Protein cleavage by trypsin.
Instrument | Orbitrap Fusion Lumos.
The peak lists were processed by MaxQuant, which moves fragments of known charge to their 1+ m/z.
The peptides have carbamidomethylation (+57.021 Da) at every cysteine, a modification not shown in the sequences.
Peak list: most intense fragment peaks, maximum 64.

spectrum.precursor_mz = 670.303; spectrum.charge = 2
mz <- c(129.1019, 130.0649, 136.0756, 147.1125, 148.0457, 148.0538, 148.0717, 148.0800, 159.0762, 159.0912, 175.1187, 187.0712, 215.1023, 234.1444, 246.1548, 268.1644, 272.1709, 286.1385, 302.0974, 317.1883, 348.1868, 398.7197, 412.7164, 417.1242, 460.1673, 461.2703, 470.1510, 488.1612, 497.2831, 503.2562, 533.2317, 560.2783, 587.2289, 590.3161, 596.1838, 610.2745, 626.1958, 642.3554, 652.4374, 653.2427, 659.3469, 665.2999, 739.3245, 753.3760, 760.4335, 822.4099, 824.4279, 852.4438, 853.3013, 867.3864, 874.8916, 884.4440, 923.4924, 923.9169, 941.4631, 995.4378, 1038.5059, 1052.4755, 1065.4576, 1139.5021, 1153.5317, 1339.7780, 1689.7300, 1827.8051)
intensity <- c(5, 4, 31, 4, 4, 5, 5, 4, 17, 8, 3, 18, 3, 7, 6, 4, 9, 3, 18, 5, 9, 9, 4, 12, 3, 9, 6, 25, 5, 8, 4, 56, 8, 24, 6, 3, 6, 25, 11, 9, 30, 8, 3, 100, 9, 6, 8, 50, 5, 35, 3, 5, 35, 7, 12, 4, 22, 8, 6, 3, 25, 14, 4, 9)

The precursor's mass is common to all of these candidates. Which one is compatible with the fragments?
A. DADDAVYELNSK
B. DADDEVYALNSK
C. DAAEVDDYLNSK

Candidate A: DADDAVYELNSK.

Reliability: 99%
Assigned peaks: 129.10 -> y1-H2O, 136.08 -> imm Y, 147.11 -> y1, 159.08 -> a2, 187.07 -> b2, 234.14 -> y2, 286.14 -> int(DAV), 302.10 -> b3, 348.19 -> y3, 417.12 -> b4, 460.17 -> a5, 461.27 -> y4, 470.15 -> b5-H2O, 488.16 -> b5, 587.23 -> b6, 590.32 -> y5, 753.38 -> y6, 852.44 -> y7, 1038.51 -> y9, 1153.53 -> y10